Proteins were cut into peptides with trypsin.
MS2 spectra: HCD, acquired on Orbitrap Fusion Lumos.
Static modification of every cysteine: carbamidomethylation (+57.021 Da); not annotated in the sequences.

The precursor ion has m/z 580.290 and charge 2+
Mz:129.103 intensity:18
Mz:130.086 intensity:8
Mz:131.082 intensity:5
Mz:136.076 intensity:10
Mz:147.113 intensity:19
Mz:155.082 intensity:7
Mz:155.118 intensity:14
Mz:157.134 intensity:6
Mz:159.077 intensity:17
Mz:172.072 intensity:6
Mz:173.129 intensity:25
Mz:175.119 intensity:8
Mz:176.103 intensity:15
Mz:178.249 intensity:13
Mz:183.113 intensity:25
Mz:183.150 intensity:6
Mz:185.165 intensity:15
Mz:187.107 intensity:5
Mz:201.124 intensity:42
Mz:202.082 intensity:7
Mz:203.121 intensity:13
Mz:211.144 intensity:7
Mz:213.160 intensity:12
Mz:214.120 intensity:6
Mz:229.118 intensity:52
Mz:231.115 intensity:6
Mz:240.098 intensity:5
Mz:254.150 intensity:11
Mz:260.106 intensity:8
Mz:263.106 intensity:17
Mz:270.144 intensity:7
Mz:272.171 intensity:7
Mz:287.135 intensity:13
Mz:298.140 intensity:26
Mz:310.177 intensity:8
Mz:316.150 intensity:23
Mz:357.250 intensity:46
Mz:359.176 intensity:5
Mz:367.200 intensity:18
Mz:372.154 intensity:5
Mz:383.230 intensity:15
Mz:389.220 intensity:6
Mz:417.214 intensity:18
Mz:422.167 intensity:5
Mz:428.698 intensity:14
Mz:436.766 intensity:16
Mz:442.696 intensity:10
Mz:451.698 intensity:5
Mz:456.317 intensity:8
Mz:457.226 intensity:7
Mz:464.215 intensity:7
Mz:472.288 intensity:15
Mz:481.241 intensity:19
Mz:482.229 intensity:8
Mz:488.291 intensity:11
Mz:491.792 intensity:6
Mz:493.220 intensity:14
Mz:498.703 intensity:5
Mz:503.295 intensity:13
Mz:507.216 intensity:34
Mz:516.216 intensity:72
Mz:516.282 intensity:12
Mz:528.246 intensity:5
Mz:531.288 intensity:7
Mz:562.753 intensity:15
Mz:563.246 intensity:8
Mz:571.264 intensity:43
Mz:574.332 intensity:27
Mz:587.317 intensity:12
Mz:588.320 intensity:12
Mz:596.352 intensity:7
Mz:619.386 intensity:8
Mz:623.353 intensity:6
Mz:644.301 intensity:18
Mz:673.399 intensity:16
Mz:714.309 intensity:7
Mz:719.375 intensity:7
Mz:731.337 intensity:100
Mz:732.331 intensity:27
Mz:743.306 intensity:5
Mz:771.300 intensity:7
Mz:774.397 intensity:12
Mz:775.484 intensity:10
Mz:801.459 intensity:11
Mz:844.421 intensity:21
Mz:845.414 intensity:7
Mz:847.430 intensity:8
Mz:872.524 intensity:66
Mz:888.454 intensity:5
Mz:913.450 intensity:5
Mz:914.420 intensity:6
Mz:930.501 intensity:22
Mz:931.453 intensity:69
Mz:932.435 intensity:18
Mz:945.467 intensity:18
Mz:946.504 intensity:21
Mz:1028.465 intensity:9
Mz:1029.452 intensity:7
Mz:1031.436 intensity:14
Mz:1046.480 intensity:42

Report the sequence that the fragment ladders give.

A precursor at m/z 580.290 with charge 2+ means a neutral mass of 1158.565 Da.

y series, read from the C-terminus, beginning at water plus a proton (19.018):
y1 147.113: +128.095 = K
y2 310.177: +163.064 = Y
y3 367.200: +57.023 = G
y4 481.241: +114.041 = N
y5 644.301: +163.060 = Y
y6 731.337: +87.036 = S
y7 844.421: +113.084 = L/I
y8 931.453: +87.032 = S
y9 1046.480: +115.027 = D
Mass difference, last y ion to MH+: 113.09 = L/I

The b series goes from the N-terminus, and its starting value is a proton (1.007):
b2 229.118: +228.111 = tentatively D + L/I, or E + V, or M + P, order unknown
b3 316.150: +87.032 = S

Matched peptide: LDSISYNGYK. Calculated mass: 1158.556 Da. Note that the steps do not separate L from I.

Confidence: 0.90
Peaks accounted for: {"129.103": "y1-H2O", "130.086": "y1-NH3", "136.076": "imm Y", "147.113": "y1", "201.124": "a2", "229.118": "b2", "298.140": "b3-H2O", "310.177": "y2", "316.150": "b3", "367.200": "y3", "422.167": "internal SYNG", "457.226": "y8-H2O++", "464.215": "y4-NH3", "481.241": "y4", "644.301": "y5", "714.309": "y6-NH3", "731.337": "y6", "844.421": "y7", "913.450": "y8-H2O", "914.420": "y8-NH3", "931.453": "y8", "1028.465": "y9-H2O", "1029.452": "y9-NH3", "1046.480": "y9"}